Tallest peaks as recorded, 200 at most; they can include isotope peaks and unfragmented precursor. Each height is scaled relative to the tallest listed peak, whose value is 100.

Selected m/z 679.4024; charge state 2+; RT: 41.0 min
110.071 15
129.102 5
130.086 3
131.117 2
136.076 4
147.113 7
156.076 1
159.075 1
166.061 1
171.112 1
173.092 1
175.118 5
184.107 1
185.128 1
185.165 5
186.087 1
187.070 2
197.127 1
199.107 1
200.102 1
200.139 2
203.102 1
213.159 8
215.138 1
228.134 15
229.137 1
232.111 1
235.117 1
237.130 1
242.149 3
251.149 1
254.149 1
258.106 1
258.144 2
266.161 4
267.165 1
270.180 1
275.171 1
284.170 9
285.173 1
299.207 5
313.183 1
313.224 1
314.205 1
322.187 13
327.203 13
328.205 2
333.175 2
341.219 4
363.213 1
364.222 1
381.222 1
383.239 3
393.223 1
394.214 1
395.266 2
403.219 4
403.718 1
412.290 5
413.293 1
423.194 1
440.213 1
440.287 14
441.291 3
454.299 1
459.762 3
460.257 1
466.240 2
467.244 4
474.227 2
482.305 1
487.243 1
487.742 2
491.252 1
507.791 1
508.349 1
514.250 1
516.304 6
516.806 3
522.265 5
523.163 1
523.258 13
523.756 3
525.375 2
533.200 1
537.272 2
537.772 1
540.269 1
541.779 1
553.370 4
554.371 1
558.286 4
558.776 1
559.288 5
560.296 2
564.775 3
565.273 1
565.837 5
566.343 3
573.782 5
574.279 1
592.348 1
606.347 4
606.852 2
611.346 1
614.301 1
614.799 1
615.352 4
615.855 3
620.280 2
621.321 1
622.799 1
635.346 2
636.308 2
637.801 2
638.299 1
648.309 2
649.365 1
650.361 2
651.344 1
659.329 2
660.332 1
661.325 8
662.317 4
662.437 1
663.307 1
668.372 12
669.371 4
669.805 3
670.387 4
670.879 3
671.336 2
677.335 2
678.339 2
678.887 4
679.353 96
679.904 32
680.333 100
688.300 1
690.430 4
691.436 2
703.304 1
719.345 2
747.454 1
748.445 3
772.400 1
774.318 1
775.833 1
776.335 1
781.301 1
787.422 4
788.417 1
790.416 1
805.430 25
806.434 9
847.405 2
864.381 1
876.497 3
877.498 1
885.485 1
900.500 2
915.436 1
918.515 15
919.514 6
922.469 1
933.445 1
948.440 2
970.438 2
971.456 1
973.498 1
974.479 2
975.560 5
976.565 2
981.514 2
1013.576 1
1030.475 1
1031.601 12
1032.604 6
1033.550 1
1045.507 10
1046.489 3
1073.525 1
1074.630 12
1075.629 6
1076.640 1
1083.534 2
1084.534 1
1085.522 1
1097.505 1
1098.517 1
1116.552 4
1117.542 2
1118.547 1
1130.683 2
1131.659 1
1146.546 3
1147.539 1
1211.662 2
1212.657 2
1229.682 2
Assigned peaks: 147.113 y1 +K, 284.170 y2 +H, 383.239 y3 +V, 482.305 y4 +V, 611.346 y5 +E, 668.372 y6 +G, 805.430 y7 +H, 403.219 y7²⁺, 918.515 y8 +I, 459.762 y8²⁺, 1031.601 y9 +L, 516.304 y9²⁺, 565.837 y10²⁺ +V, 228.134 b3 +GGL, 327.203 b4 +V, 440.287 b5 +L, 553.370 b6 +I, 690.430 b7 +H, 747.454 b8 +G, 876.497 b9 +E, 975.560 b10 +V, 1074.630 b11 +V, 606.347 b12²⁺ +H, 129.102 y1-H2O, 130.086 y1-NH3, 266.161 y2-H2O, 650.361 y6-H2O, 651.344 y6-NH3, 787.422 y7-H2O, 394.214 y7-H2O²⁺, 900.500 y8-H2O, 507.791 y9-NH3²⁺, 200.139 a3, 299.207 a4, 412.290 a5, 525.375 a6, 662.437 a7, 159.075 internal GE-CO, 171.112 internal GL, 185.165 internal LV-CO, 187.070 internal GE, 213.159 internal LV, 251.149 internal IH, 270.180 internal GLV, 110.071 imm(H), 229.137 b3 M+1, 267.165 y2-H2O M+1, 285.173 y2 M+1, 328.205 b4 M+1, 403.718 y7²⁺ M+1, 413.293 a5 M+1, 441.291 b5 M+1, 516.806 y9²⁺ M+1, 554.371 b6 M+1, 566.343 y10²⁺ M+1, 606.852 b12²⁺ M+1, 669.371 y6 M+1, 691.436 b7 M+1, 806.434 y7 M+1, 877.498 b9 M+1, 919.514 y8 M+1, 976.565 b10 M+1, 1032.604 y9 M+1, 1075.629 b11 M+1, 1076.640 b11 M+2
Top hit: GGLVLIHGEVVHK (prob. 99%)
Molecular formula: C62H104N18O16; Calculated mass: 1356.7878 Da; Precursor mass error: +1.8 ppm; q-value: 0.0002; From protein: Phytanoyl-CoA dioxygenase domain-containing protein 1 (Phyhd1, Q5BJP9); Taxon: Rattus norvegicus; Observed mass: 1356.790 Da; Residues whose order the peaks leave open: G1-L3

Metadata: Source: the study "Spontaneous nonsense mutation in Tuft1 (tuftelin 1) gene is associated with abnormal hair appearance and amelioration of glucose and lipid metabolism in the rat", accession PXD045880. The biological material was derived from Rattus norvegicus. Sample details: strain: BXH6 recombinant inbred; material: liver; genotype: wild type. Protein digestion was performed with trypsin. Instrument: Orbitrap Exploris 480 (fragmentation by HCD).